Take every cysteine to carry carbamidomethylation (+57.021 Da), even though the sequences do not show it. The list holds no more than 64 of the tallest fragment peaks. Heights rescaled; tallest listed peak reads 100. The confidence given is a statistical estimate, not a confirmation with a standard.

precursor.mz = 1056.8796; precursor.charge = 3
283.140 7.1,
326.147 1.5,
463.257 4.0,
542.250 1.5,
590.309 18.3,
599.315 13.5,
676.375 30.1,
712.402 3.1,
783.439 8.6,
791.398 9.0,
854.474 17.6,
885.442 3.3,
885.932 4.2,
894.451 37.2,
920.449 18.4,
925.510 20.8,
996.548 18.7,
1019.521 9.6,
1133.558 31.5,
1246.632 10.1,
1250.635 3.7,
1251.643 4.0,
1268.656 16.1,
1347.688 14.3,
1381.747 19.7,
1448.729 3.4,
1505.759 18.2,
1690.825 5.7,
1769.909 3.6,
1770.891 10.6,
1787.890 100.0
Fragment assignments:
  676.375 y7
  791.398 y8 +D
  920.449 y9 +E
  1019.521 y10 +V
  1133.558 y11 +N
  1246.632 y12 +I
  1347.688 y13 +T
  1448.729 y14 +T
  1505.759 y15 +G
  1690.825 y17 +GQ
  1787.890 y18 +P
  894.451 y18 2+
  712.402 b7
  783.439 b8 +A
  854.474 b9 +A
  925.510 b10 +A
  463.257 b10 2+
  996.548 b11 +A
  599.315 b13 2+ +NS
  1268.656 b14 +A
  1381.747 b15 +I
  885.442 y18-H2O 2+
  885.932 y18-NH3 2+
  590.309 b13-H2O 2+
  1250.635 b14-H2O
  1251.643 b14-NH3
  283.140 int. PGQ
Best hit: KALAAQEAAAANSAIPGQGTTINVEDTSGAGKR
P(correct): 99%
Share of listed intensity explained: 96%
Cleavages seen: 18 of 32
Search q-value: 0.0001
Organism: Arabidopsis thaliana
Order taken from the database: K1-E7, N12-S13, G17-Q18, T27-R33

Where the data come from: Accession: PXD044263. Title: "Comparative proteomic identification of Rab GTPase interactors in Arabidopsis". Species sampled: Arabidopsis thaliana. Sample conditions: strain: Col-0; material: roots; treatment: naphthyl acetic acid; dose: 5 µM; time: 3 days after treatment (17 days growth); medium: 0.3x Murashige and Skoog, 1% sucrose, liquid; extract: anti-GFP co-immunoprecipitation of crosslinked microsomes. Digestion protease: trypsin. Spectrometer: Q Exactive.